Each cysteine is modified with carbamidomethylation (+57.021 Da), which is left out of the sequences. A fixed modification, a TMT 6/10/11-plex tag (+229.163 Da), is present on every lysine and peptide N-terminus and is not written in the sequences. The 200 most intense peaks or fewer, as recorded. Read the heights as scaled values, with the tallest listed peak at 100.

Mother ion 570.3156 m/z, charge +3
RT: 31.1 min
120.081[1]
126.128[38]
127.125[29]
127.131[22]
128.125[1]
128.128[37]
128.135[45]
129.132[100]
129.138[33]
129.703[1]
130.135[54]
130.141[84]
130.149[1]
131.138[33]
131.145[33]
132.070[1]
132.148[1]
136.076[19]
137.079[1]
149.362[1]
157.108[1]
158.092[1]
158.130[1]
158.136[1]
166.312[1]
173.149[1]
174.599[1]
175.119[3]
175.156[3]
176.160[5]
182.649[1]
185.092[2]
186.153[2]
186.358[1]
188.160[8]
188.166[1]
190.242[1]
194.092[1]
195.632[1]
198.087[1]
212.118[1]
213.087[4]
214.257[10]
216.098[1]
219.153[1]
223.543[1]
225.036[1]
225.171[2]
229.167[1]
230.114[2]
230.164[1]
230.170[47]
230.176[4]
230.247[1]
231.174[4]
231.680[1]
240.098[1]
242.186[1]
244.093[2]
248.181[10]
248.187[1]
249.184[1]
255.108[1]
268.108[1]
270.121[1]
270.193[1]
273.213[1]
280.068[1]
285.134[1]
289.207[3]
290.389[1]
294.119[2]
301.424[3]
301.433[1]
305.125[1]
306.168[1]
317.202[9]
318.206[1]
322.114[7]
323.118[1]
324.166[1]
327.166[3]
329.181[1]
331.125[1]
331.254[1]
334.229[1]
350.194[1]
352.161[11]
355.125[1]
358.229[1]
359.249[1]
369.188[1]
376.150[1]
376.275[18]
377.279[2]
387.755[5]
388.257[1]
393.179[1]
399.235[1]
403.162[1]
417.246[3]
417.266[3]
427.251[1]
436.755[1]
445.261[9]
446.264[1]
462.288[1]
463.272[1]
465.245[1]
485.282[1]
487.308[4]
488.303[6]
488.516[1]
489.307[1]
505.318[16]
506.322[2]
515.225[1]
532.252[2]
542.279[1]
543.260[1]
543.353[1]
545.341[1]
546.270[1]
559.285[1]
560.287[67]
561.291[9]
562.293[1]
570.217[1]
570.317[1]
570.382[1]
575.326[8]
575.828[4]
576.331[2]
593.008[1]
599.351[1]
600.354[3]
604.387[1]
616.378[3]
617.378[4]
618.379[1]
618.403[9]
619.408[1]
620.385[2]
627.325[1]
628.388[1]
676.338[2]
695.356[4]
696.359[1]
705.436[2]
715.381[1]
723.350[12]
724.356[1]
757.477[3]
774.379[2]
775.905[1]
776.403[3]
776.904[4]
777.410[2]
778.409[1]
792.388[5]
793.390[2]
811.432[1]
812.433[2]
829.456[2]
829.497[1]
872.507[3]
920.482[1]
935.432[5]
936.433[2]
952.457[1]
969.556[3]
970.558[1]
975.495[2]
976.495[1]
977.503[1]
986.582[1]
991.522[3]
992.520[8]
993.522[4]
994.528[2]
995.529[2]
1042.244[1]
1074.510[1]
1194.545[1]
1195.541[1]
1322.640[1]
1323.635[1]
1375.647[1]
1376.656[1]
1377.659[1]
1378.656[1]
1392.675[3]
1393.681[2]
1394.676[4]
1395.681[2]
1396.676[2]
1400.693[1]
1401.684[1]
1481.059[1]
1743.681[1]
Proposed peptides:
1. SQDYPDRLEK (99%)
Chemical formula: C69[13C]8H123N17[15N]2O24
Precursor error: +3.1 ppm
Matched intensity: 78%
Bonds covered: 8 of 9
Protein: Regulating synaptic membrane exocytosis protein 1 (Rims1, Q99NE5)
Residues: 346-355
Organism: Mus musculus
Order not fixed by the main ion series: P5-D6
Ion assignments: 376.275 -> y1 | 505.318 -> y2 | 618.403 -> y3 | 387.755 -> y4++ | 986.582 -> y6 | 575.326 -> y7++ | 317.202 -> b1 | 445.261 -> b2 | 560.287 -> b3 | 723.350 -> b4 | 935.432 -> b6 | 546.270 -> b7++ | 359.249 -> y1-NH3 | 487.308 -> y2-H2O | 757.477 -> y4-NH3 | 872.507 -> y5-NH3 | 436.755 -> y5-NH3++ | 969.556 -> y6-NH3 | 485.282 -> y6-NH3++ | 427.251 -> b2-H2O | 542.279 -> b3-H2O | 543.260 -> b3-NH3 | 1074.510 -> b7-NH3 | 289.207 -> a1 | 417.266 -> a2 | 695.356 -> a4 | 570.317 -> parent+++ | 185.092 -> int. PD-CO | 213.087 -> int. PD | 216.098 -> int. QD-CO | 244.093 -> int. QD | 270.193 -> int. RL | 369.188 -> int. PDR | 376.150 -> int. DYP | 399.235 -> int. RLE | 532.252 -> int. YPDR | 136.076 -> immonium Y | 230.170 -> tag ion | 126.128 -> tag reporter | 127.125 -> tag reporter | 127.131 -> tag reporter | 128.125 -> tag reporter | 128.128 -> tag reporter | 128.135 -> tag reporter | 129.132 -> tag reporter | 129.138 -> tag reporter | 130.135 -> tag reporter | 130.141 -> tag reporter | 131.138 -> tag reporter | 131.145 -> tag reporter | 132.148 -> tag reporter iso1 | 137.079 -> immonium Y iso1 | 231.174 -> tag ion iso1 | 318.206 -> b1 iso1 | 377.279 -> y1 iso1 | 388.257 -> y4++ iso1 | 446.264 -> b2 iso1 | 506.322 -> y2 iso1 | 561.291 -> b3 iso1 | 562.293 -> b3 iso2 | 575.828 -> y7++ iso1 | 576.331 -> y7++ iso2 | 619.408 -> y3 iso1 | 696.359 -> a4 iso1 | 724.356 -> b4 iso1 | 936.433 -> b6 iso1 | 970.558 -> y6-NH3 iso1

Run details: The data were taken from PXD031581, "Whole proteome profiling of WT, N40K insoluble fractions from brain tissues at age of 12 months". This sample is of Mus musculus origin. Experimental condition: run type: fraction series; material: hippocampus; time: 12 months of age; extract: RIPA-insoluble fraction (8 M urea, 2% SDS); tmt mix: wild type and N40K transgenic; fraction: 30. Proteins were subjected to digestion with trypsin. Peptides were fragmented with HCD and the spectra were recorded on Q Exactive HF.